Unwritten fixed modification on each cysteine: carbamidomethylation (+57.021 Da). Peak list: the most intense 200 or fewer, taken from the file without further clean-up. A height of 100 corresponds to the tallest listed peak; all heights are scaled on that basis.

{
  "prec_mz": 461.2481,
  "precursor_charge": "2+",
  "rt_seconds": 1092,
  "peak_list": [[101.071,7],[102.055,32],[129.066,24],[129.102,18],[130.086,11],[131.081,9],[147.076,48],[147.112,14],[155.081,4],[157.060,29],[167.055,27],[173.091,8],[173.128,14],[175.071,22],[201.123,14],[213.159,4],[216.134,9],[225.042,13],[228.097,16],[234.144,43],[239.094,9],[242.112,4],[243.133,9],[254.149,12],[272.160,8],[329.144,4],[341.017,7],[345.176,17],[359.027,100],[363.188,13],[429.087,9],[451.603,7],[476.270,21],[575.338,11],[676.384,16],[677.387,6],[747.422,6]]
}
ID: SSATVLESK
P(correct): 99%
Mods: none; Elemental formula: C38H68N10O16; Mass error: +0.2 ppm; Intensity explained: 65%; Backbone bonds with an ion: 7 of 8; Order not shown by the fragments: none
Fragment annotation: 102.055 -> imm(E) | 129.102 -> y1-H2O+ | 130.086 -> y1-NH3+ | 147.076 -> a2+ | 147.112 -> y1+ | 155.081 -> int(AT-H2O) | 157.060 -> b2-H2O+ | 173.091 -> int(AT) | 173.128 -> int(TV-CO) | 175.071 -> b2+ | 201.123 -> int(TV) | 213.159 -> int(VL) | 216.134 -> y2-H2O+ | 228.097 -> b3-H2O+ | 234.144 -> y2+ | 243.133 -> int(LE) | 254.149 -> int(ATV-H2O) | 272.160 -> int(ATV) | 329.144 -> b4-H2O+ | 345.176 -> y3-H2O+ | 363.188 -> y3+ | 476.270 -> y4+ | 575.338 -> y5+ | 676.384 -> y6+ | 677.387 -> y6+ M+1 | 747.422 -> y7+

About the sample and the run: Biological source: Equus caballus. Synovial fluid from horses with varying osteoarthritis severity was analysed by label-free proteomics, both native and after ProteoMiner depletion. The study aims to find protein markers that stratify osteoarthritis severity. The sample: material: synovial fluid; extract: ProteoMiner depleted. The protein sample was treated with trypsin for digestion. Acquisition was done on Q Exactive.